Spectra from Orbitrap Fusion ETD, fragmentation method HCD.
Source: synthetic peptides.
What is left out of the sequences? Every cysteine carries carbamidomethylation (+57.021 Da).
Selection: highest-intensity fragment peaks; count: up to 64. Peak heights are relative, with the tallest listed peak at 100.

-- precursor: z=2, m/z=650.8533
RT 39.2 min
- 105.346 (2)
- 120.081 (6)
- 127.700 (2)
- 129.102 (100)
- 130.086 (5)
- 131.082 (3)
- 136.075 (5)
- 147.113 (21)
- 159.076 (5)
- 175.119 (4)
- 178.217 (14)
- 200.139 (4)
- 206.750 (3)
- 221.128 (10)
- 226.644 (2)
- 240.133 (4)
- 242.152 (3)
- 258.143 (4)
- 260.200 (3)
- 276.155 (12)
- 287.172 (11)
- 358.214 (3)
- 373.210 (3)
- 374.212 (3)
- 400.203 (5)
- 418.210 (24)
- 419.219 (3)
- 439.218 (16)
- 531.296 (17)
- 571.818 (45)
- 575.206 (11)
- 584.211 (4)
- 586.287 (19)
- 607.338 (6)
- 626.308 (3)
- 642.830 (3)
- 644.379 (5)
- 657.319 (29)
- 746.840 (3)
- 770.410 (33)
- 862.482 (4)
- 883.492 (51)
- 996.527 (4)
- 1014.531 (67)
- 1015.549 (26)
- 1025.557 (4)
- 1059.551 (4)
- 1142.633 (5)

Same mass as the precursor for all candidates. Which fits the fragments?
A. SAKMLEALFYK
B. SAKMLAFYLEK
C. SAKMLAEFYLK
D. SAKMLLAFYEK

D (SAKMLLAFYEK). b and y ion matches: 11 for A, 13 for B, 12 for C and 19 for D.

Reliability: almost certain, 99%
Peak assignments:
- Imm-F, 120.081
- y1-H2O, 129.102
- y1-NH3, 130.086
- a2, 131.082
- Imm-Y, 136.075
- y1, 147.113
- b2, 159.076
- AK internal, 200.139
- y2-H2O, 258.143
- y2, 276.155
- b3, 287.172
- b7++, 358.214
- b4-H2O, 400.203
- b4, 418.210
- y3, 439.218
- b5, 531.296
- y9++, 571.818
- y4, 586.287
- y10++, 607.338
- b6, 644.379
- y5, 657.319
- y6, 770.410
- b8, 862.482
- y7, 883.492
- y8-H2O, 996.527
- y8, 1014.531
- b9, 1025.557
- y9, 1142.633